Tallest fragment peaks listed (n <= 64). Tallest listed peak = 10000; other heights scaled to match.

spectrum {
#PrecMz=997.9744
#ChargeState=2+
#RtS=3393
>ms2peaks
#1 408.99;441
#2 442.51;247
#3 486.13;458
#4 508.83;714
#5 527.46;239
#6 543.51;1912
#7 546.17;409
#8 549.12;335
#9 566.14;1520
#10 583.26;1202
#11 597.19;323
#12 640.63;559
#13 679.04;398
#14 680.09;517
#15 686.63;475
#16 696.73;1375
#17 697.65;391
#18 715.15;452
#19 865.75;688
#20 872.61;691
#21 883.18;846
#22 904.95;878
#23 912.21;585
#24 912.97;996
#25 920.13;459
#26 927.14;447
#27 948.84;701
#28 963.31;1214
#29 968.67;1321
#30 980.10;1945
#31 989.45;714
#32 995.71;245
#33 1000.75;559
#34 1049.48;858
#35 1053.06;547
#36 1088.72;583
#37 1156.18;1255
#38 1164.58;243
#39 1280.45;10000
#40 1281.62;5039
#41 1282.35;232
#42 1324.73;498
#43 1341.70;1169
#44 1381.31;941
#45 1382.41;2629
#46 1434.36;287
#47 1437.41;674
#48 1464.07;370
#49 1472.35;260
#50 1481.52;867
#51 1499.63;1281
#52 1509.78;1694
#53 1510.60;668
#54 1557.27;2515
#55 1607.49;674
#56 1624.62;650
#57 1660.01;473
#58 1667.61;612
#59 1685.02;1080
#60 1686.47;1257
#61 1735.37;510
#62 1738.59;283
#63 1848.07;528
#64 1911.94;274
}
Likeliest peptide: GISIDGATPSQENAASGEYK [highly likely]
Calculated monoisotopic mass: 1993.9229 Da
Matched intensity: 49%
Source protein: Phosphate-binding protein (Defa_17540, A0ABQ0E9G3)
Protein positions: 215-234
Species: Desulfovibrio falkowii
Residues the ladder does not order: G1-I2, S3-I4, P9-Q11, E12-A14, G17-K20
Explained peaks: 583.26 = y5, 968.67 = y9, 1280.45 = y12 +PSQ, 1381.31 = y13 +T, 1509.78 = y15 +GA, 1624.62 = y16 +D, 912.97 = y18^2 +SI, 486.13 = b5, 543.51 = b6 +G, 715.15 = b8 +AT, 1341.70 = b14, 1499.63 = b16 +AS, 566.14 = y5-NH3, 1324.73 = b14-NH3, 1481.52 = b16-H2O, 1667.61 = b18-H2O, 1281.62 = y12 isotope, 1510.60 = y15 isotope

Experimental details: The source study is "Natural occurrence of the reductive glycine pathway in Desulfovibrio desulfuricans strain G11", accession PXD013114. Biological source: Desulfovibrio falkowii. The sample: strain: G11 (DSM 7057); material: cells; medium: heterotrophic (acetate/H2/CO2/sulphate); time: late exponential phase. The proteins had been digested by trypsin. Precursors were fragmented using CID; instrument: LTQ Orbitrap. MS2 resolution: low (0.5 m/z tolerance).